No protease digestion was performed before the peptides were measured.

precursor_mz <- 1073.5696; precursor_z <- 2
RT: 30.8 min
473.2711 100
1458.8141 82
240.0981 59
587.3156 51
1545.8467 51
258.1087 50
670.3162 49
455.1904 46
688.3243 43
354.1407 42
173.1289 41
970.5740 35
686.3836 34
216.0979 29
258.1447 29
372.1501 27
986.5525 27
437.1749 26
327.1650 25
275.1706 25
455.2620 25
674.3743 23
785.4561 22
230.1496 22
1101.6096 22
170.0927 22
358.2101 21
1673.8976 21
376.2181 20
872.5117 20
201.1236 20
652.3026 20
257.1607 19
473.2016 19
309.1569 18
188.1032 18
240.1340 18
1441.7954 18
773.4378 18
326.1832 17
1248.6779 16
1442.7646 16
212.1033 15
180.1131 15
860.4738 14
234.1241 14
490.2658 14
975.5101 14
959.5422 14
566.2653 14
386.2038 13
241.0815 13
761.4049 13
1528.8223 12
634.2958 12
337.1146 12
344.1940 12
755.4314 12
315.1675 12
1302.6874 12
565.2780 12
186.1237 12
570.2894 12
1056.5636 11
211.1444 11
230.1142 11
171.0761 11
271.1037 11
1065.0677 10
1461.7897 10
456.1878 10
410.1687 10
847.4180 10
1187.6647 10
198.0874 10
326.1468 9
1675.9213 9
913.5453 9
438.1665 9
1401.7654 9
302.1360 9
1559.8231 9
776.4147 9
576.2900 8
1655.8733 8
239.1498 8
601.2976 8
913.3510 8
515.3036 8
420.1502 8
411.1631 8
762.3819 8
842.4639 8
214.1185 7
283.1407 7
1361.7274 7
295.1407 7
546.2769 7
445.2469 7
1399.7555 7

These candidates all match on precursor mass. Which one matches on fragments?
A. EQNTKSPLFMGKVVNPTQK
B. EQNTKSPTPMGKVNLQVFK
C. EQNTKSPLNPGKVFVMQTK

Answer: A, EQNTKSPLFMGKVVNPTQK. The b and y ions that match come to 20 for A, 8 for B and 10 for C.

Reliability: confident, 99%
Interpreted peaks: 186.1237: int GK, 188.1032: int NT-CO, 198.0874: int NT-H2O, 211.1444: int PL, 212.1033: int NP, 214.1185: int VN, 216.0979: int NT, 230.1142: a_2+, 230.1496: int TK, 240.0981: b_2-H2O+, 241.0815: b_2-NH3+, 257.1607: y_2-H2O+, 258.1087: b_2+, 258.1447: y_2-NH3+, 275.1706: y_2+, 309.1569: int PTQ-H2O, 326.1832: int NTK-H2O, 327.1650: int PTQ, 344.1940: int NTK, 354.1407: b_3-H2O+, 358.2101: y_3-H2O+, 372.1501: b_3+, 376.2181: y_3+, 445.2469: int SPLF, 455.1904: b_4-H2O+, 455.2620: y_4-H2O+, 473.2016: b_4+, 473.2711: y_4+, 546.2769: int PLFMG, 570.2894: y_5-NH3+, 587.3156: y_5+, 601.2976: b_5+, 670.3162: b_6-H2O+, 674.3743: int PLFMGK, 686.3836: y_6+, 688.3243: b_6+, 773.4378: y_14++, 785.4561: y_7+, 913.5453: y_8+, 970.5740: y_9+, 1065.0677: p-NH3++, 1101.6096: y_10+, 1248.6779: y_11+, 1441.7954: y_13-NH3+, 1442.7646: b_13-H2O+, 1458.8141: y_13+, 1528.8223: y_14-NH3+, 1545.8467: y_14+, 1559.8231: b_14+, 1655.8733: b_15-H2O+, 1673.8976: b_15+